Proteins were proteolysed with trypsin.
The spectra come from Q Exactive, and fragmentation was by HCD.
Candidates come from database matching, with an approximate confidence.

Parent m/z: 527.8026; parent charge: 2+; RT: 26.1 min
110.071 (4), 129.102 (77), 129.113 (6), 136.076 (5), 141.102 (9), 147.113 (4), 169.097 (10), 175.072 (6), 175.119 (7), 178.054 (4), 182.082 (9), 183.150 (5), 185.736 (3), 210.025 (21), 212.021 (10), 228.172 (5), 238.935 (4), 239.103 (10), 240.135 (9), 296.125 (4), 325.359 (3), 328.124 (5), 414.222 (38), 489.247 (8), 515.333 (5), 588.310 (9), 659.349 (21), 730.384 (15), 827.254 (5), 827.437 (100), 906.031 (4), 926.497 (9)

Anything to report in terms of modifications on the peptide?
None to report.

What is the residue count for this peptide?
Residues: 10.

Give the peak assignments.
imm R at 129.11 | int PA-CO at 141.10 | int PA at 169.10 | y1+ at 175.12 | b2+ at 228.17 | int PAA at 240.14 | y8++ at 414.22 | y4+ at 489.25 | y5+ at 588.31 | y6+ at 659.35 | y7+ at 730.38 | y8+ at 827.44 | y9+ at 926.50

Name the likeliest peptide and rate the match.
  KVPAAVQGER	high, 99%